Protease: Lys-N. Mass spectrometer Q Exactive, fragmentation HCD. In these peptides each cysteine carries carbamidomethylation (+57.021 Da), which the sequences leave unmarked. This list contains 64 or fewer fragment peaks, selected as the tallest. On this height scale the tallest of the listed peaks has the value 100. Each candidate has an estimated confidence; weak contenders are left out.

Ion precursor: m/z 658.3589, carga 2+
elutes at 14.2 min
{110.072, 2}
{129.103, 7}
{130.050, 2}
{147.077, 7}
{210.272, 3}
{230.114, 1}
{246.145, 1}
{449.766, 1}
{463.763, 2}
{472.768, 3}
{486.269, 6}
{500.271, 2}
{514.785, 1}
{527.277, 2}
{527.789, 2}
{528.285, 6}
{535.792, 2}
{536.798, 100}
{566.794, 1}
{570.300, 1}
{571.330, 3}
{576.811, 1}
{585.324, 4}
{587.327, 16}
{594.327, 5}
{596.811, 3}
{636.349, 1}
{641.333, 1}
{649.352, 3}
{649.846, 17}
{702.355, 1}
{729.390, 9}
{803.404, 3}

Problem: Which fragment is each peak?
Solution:
147.077,y1
246.145,y2
587.327,y5
702.355,y6
803.404,y7
536.798,y9(2+)
729.390,b6
500.271,b8(2+)
535.792,b9(2+)
585.324,b10(2+)
130.050,y1-17
570.300,y5-17
527.789,y9-18(2+)
528.285,y9-17(2+)
527.277,b9-17(2+)
576.811,b10-17(2+)
649.352,prec-18(2+)
649.846,prec-17(2+)
486.269,internal DLRT

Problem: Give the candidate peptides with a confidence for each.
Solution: KDLRTDNRAVQ
Probability correct: 99%

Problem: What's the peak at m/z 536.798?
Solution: m/z 536.798, ion y9(2+), the last 9 residues (LRTDNRAVQ), charge 2+.

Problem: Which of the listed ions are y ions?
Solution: y1, y2, y5, y6, y7 and y9.

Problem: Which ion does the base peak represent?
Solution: What appears at m/z 536.798 is y9(2+), namely the last 9 residues (LRTDNRAVQ), charge 2+.